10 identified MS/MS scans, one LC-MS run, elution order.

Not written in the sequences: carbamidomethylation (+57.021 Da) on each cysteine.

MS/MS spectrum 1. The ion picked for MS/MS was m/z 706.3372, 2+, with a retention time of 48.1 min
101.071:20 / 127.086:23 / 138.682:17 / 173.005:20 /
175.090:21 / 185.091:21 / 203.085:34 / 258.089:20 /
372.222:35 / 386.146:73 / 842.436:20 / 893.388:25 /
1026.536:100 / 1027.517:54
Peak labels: 101.07 [imm Q]; 185.09 [int. PS]; 258.09 [b2]; 386.15 [b3]; 842.44 [y8]; 1026.54 [y10]
Peptide matches:
#1 CPQPSPNQGALSR - fairly confident
Theoretical neutral mass: 1410.6674 Da
Backbone bonds with an ion: 3 of 12
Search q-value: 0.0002

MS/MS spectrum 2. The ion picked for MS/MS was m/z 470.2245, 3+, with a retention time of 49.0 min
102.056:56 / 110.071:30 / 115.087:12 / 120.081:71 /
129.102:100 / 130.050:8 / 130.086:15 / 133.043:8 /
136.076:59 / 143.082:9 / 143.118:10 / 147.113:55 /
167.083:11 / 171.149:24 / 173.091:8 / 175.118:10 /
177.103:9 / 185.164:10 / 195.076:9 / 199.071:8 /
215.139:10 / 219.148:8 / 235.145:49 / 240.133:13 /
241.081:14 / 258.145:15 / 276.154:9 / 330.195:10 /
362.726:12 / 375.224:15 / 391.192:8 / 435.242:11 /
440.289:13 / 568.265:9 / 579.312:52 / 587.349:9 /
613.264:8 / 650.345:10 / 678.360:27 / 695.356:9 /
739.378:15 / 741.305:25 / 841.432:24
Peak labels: 102.06 [a1]; 120.08 [imm F]; 129.10 [y1-H2O]; 130.09 [y1-NH3]; 147.11 [y1]; 241.08 [b2-H2O]; 258.15 [y2-H2O]; 276.15 [y2]; 375.22 [y3]; 579.31 [y5]; 650.35 [y6]; 741.31 [b6-H2O]
Peptide matches:
#1 EEEKNEAGFVEK - fairly confident
Theoretical neutral mass: 1407.6518 Da
Backbone bonds with an ion: 5 of 11
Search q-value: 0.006

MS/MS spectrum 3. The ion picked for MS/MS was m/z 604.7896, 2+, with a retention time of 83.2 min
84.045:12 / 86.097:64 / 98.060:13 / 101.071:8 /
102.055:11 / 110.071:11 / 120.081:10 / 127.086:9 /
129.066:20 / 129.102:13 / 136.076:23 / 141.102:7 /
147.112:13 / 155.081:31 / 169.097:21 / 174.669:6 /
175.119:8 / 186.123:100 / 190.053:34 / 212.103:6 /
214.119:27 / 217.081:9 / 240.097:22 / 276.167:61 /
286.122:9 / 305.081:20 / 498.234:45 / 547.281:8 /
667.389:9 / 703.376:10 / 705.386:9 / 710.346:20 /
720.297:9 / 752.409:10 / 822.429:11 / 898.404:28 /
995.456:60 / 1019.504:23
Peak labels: 127.09 [int. PG-CO]; 136.08 [imm Y]; 155.08 [int. PG]; 175.12 [y1]; 186.12 [a2]; 214.12 [b2]; 217.08 [int. DT]; 276.17 [y2]; 286.12 [int. PGM]; 498.23 [y9^2]; 547.28 [y5]; 710.35 [y6]; 898.40 [y8]; 995.46 [y9]
Peptide matches:
#1 NVPGMYGVDTR - confident
Theoretical neutral mass: 1207.5656 Da
Backbone bonds with an ion: 6 of 10
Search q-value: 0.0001

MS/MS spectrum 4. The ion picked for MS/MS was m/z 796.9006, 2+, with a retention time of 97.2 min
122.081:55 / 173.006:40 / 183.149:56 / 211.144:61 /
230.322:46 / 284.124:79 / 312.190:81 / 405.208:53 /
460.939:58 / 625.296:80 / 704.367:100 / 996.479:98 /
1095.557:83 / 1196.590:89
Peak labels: 183.15 [int. PL-CO]; 211.14 [int. PL]; 284.12 [b3]; 312.19 [int. PLT]; 405.21 [y5]; 625.30 [y7]; 996.48 [y11]; 1095.56 [y12]; 1196.59 [y13]
Peptide matches:
#1 DAPLTVNAVSGYSGGGK - fairly confident
Theoretical neutral mass: 1591.7842 Da
Backbone bonds with an ion: 6 of 16
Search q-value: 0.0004

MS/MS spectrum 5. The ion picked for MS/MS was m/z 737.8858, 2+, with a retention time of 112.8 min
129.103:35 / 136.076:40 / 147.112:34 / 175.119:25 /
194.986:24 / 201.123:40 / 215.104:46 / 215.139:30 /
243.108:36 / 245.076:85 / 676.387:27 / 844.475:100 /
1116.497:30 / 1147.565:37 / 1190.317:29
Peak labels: 129.10 [y1-H2O]; 147.11 [y1]; 215.10 [b2]; 676.39 [y6]; 844.48 [y8]; 1147.57 [y11]
Peptide matches:
#1 VDLTSDPASLTEVK - fairly confident
Theoretical neutral mass: 1473.7563 Da
Backbone bonds with an ion: 5 of 13
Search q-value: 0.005

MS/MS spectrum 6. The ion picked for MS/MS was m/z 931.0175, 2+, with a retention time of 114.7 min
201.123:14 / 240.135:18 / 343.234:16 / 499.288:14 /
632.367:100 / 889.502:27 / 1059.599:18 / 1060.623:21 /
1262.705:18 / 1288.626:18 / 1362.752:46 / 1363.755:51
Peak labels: 201.12 [b2]; 240.14 [b3-H2O]; 499.29 [b5]; 632.37 [y6]; 889.50 [y9]; 1059.60 [y11]; 1362.75 [y14]; 1363.76 [y14 13C]
Peptide matches:
#1 VTGLQTTTGISGIPTSTVK - fairly confident
Theoretical neutral mass: 1860.0204 Da
Backbone bonds with an ion: 5 of 18
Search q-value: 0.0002

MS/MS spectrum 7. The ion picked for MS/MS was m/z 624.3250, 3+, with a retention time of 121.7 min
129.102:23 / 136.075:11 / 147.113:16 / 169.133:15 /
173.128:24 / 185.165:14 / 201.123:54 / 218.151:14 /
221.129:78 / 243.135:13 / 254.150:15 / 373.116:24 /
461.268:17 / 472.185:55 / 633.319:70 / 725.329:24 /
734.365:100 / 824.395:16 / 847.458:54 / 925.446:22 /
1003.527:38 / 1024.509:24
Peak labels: 129.10 [y1-H2O]; 147.11 [y1]; 173.13 [a2]; 201.12 [b2]; 254.15 [int. PVG]; 373.12 [int. PCD]; 461.27 [y4]; 472.19 [int. PCDV]; 633.32 [y6]; 734.37 [y7]; 847.46 [y8]; 925.45 [b9]; 1003.53 [y10]; 1024.51 [b10]
Peptide matches:
#1 VTPCDVPVGVITGDNVTK - fairly confident
Theoretical neutral mass: 1869.9506 Da
Backbone bonds with an ion: 8 of 17
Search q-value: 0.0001

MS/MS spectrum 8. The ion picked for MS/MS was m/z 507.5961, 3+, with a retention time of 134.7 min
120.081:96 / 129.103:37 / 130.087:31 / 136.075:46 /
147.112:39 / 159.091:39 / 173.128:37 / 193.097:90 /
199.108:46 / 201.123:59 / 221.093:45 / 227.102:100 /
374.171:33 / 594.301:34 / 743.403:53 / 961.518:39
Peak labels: 120.08 [imm F]; 129.10 [y1-H2O]; 130.09 [y1-NH3]; 136.08 [imm Y]; 147.11 [y1]; 193.10 [a2]; 199.11 [int. PE-CO]; 221.09 [b2]; 227.10 [int. PE]; 374.17 [int. PEF]; 594.30 [y10^2]; 743.40 [y6]; 961.52 [y8]
Peptide matches:
#1 GYIPEFAPDDLRK - fairly confident
Theoretical neutral mass: 1519.7671 Da
Backbone bonds with an ion: 5 of 12
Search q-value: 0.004

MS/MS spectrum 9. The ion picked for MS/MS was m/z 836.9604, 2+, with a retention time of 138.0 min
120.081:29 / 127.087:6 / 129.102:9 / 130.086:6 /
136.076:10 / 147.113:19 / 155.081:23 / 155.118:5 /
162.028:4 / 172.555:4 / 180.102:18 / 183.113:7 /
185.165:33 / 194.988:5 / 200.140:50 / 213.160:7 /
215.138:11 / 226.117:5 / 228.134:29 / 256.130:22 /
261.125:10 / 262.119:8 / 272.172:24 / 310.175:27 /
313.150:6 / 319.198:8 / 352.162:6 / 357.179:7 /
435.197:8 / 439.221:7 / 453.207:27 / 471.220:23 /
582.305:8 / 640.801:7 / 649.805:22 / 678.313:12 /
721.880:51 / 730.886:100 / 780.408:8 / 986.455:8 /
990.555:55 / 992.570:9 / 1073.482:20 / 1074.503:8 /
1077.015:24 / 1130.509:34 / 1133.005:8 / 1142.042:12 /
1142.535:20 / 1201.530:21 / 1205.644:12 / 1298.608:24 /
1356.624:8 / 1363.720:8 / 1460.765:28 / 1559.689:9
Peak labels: 129.10 [y1-H2O]; 130.09 [y1-NH3]; 136.08 [imm Y]; 147.11 [y1]; 185.17 [a2]; 213.16 [b2]; 256.13 [int. PGT]; 310.18 [y2]; 313.15 [int. PGTG]; 439.22 [y3]; 471.22 [int. PGTGGT]; 721.88 [y14-H2O^2]; 730.89 [y14^2]; 780.41 [y6]; 990.56 [y8]; 1205.64 [y11]; 1460.77 [y14]
Peptide matches:
#1 VIPGTGGTPIIEVEYK - fairly confident
Theoretical neutral mass: 1671.9083 Da
Backbone bonds with an ion: 7 of 15
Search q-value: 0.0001

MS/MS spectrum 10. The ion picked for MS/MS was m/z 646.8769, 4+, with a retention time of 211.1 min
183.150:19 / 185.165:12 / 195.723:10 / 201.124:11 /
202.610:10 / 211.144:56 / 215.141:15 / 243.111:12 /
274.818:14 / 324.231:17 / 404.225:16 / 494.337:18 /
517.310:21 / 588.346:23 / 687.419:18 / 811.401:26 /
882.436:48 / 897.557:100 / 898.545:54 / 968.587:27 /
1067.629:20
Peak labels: 183.15 [int. PL-CO]; 201.12 [int. TV]; 211.14 [int. PL]; 243.11 [int. NAG]; 324.23 [int. PLL]; 404.23 [y4]; 494.34 [int. PLLVA]; 517.31 [y5]; 588.35 [y6]; 687.42 [y7]; 811.40 [b9]; 882.44 [b10]; 897.56 [y9]; 968.59 [y10]
Peptide matches:
#1 DPNAGTVGVALGAAPLLVAPLVALSAAR - fairly confident
Theoretical neutral mass: 2583.4748 Da
Backbone bonds with an ion: 8 of 27
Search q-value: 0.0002

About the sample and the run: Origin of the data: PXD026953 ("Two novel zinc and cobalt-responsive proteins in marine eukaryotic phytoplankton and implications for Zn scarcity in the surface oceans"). The study asks how marine diatoms respond at the proteome level to scarce zinc and cobalt, and identifies two Zn/Co responsive proteins (ZCRP-A and ZCRP-B). In this dataset, Thalassiosira pseudonana cultures grown with added zinc (no cobalt) or with a range of added cobalt (no zinc) were analysed by label-free global proteomics. Experimental condition: organism: Thalassiosira pseudonana; strain: CCMP1335; material: whole cells; treatment: zinc added (no cobalt); time: log phase; medium: EDTA-buffered trace metal seawater medium. Digest: trypsin. These spectra were measured on Q Exactive.